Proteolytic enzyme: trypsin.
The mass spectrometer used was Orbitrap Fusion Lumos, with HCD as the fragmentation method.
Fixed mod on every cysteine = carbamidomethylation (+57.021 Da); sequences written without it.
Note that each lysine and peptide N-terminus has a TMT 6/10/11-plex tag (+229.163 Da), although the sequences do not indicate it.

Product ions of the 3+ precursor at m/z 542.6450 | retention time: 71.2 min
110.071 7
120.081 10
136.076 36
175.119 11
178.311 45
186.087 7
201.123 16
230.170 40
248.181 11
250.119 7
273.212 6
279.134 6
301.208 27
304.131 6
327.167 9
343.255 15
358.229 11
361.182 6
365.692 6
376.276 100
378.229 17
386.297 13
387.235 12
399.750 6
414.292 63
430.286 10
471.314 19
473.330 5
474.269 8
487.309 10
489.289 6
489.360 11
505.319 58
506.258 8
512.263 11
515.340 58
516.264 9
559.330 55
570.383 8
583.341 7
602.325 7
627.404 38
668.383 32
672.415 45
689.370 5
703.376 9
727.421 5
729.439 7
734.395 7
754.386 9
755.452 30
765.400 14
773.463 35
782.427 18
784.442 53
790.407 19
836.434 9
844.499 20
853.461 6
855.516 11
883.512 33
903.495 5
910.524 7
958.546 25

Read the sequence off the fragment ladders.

Given a precursor m/z of 542.6450 and a charge of 3+, the neutral mass equals 1624.913 Da.

The y ions, taken from the C-terminus, build up from water plus a proton (19.018):
y1 376.276: +357.258 = K(+229.16)
y2 505.319: +129.043 = E
y3 668.383: +163.064 = Y
y4 782.427: +114.044 = N
y5 853.461: +71.034 = A
Remaining mass between the last y ion and MH+: 772.46 = a gap, left open

For the b series, read from the N-terminus and start from a proton (1.007):
b1 343.255: +342.248 = L/I with the terminal +229.16
b2 430.286: +87.031 = S
b3 559.330: +129.044 = E
b4 672.415: +113.085 = L/I
b5 773.463: +101.048 = T
b6 844.499: +71.036 = A
b7 958.546: +114.047 = N
What is left from the last b ion to MH+ less water: 649.36 = a gap, left open

With a calculated mass of 1624.908 Da, LSELTANYEK is the matched peptide. The steps do not tell L from I, so the letters chosen there are not shown by the ladders.

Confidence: 99%
Identified fragments:
136.076: imm Y
186.087: int(AN)
230.170: whole tag
343.255: b1
376.276: y1
430.286: b2
487.309: y2-18
505.319: y2
559.330: b3
668.383: y3
672.415: b4
755.452: b5-18
765.400: y4-17
773.463: b5
782.427: y4
836.434: y5-17
844.499: b6
853.461: y5
958.546: b7